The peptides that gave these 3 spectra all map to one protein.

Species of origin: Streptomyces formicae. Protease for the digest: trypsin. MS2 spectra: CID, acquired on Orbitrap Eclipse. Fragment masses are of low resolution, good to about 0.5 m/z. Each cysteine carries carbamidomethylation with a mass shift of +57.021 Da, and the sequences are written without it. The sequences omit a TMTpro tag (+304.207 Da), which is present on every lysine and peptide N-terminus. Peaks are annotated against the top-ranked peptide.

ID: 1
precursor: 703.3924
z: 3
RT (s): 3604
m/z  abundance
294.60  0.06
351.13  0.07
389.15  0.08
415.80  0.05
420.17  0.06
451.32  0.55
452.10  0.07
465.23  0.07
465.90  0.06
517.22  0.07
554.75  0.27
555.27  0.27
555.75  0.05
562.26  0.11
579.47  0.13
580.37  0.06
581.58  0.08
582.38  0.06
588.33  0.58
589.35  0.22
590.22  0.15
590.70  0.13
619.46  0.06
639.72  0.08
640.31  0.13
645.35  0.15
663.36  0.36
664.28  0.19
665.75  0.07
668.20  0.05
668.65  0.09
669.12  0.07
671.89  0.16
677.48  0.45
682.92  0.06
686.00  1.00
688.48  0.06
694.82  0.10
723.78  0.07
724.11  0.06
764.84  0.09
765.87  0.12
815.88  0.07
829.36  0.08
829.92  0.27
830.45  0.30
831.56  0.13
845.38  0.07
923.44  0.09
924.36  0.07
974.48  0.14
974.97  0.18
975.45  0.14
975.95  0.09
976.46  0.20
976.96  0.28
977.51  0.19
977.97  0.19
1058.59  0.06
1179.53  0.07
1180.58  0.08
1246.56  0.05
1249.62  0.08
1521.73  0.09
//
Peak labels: 451.32 = y1, 588.33 = y2, 294.60 = y2²⁺, 351.13 = y3²⁺, 830.45 = y4, 415.80 = y4²⁺, 465.23 = y5²⁺, 723.78 = y10²⁺, 420.17 = b1, 562.26 = b3, 663.36 = b4, 923.44 = b6, 555.27 = b8²⁺, 1179.53 = b9, 590.70 = b9²⁺, 640.31 = b10²⁺, 829.92 = b13²⁺, 645.35 = b4-H2O, 517.22 = b7-H2O²⁺, 589.35 = y2 13C, 664.28 = b4 13C, 831.56 = y4 13C, 924.36 = b6 13C
Match: DAATPYQGAVELHK
ID confidence: 99%

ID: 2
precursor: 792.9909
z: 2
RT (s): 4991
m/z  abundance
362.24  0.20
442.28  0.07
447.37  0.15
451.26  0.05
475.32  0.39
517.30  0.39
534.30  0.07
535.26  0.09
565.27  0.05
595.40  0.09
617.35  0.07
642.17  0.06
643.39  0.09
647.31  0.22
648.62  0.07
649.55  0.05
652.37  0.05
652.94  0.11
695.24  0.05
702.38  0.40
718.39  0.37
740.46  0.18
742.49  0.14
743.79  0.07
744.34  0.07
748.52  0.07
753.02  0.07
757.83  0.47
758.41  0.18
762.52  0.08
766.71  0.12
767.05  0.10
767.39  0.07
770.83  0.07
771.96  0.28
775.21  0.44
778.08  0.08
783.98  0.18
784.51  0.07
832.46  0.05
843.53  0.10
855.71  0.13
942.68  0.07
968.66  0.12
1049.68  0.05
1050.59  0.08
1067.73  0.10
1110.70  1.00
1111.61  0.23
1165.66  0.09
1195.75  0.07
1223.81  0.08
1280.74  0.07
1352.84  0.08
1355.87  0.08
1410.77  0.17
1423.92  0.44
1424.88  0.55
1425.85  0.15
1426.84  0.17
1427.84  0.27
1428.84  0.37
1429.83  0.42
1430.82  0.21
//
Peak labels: 617.35 = y5, 843.53 = y7, 942.68 = y8, 1110.70 = y10, 1223.81 = y11, 362.24 = b1, 475.32 = b2, 643.39 = b4, 742.49 = b5, 855.71 = b6, 968.66 = b7, 1067.73 = b8, 1195.75 = b9, 1410.77 = b11, 1049.68 = b8-H2O, 447.37 = a2, 783.98 = precursor-H2O²⁺, 1111.61 = y10 13C
Match: GLPAVLIVQSQR
ID confidence: 99%

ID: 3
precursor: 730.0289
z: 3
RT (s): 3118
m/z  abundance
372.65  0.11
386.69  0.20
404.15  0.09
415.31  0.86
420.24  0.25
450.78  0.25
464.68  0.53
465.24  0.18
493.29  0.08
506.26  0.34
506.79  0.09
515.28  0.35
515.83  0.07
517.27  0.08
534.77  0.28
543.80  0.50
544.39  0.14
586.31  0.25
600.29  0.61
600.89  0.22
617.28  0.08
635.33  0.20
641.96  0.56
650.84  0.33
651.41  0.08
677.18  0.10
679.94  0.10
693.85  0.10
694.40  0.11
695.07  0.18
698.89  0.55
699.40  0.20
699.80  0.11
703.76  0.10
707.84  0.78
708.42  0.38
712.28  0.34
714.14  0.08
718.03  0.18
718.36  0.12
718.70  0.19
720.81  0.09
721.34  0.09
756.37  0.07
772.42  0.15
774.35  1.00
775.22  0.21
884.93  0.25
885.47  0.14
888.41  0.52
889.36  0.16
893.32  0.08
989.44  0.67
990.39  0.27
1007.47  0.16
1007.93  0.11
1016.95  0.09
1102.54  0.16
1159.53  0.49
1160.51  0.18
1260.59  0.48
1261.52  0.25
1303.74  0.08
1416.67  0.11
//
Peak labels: 404.15 = y3, 517.27 = y4, 677.18 = y5, 774.35 = y6, 888.41 = y7, 989.44 = y8, 1102.54 = y9, 1159.53 = y10, 1260.59 = y11, 1416.67 = y13, 884.93 = y17²⁺, 420.24 = b1, 635.33 = b4, 772.42 = b5, 386.69 = b5²⁺, 415.31 = b6²⁺, 464.68 = b7²⁺, 515.28 = b8²⁺, 543.80 = b9²⁺, 600.29 = b10²⁺, 650.84 = b11²⁺, 707.84 = b12²⁺, 893.32 = b15²⁺, 1007.47 = b17²⁺, 617.28 = b4-H2O, 534.77 = b9-H2O²⁺, 641.96 = b11-H2O²⁺, 698.89 = b12-H2O²⁺, 775.22 = y6 13C, 889.36 = y7 13C, 990.39 = y8 13C, 1160.51 = y10 13C, 1261.52 = y11 13C
Match: DAGSHGVTGLTNPCINDR
ID confidence: 99%

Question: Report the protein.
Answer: Putative secreted tripeptidylaminopeptidase (KY5_0355c, A0A291Q1H4).

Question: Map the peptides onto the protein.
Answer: GLPAVLIVQSQR (443-454), DAATPYQGAVELHK (455-468), DAGSHGVTGLTNPCINDR (480-497).

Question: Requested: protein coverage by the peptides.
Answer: The peptides include 44 of the 522 residues of the protein (8%).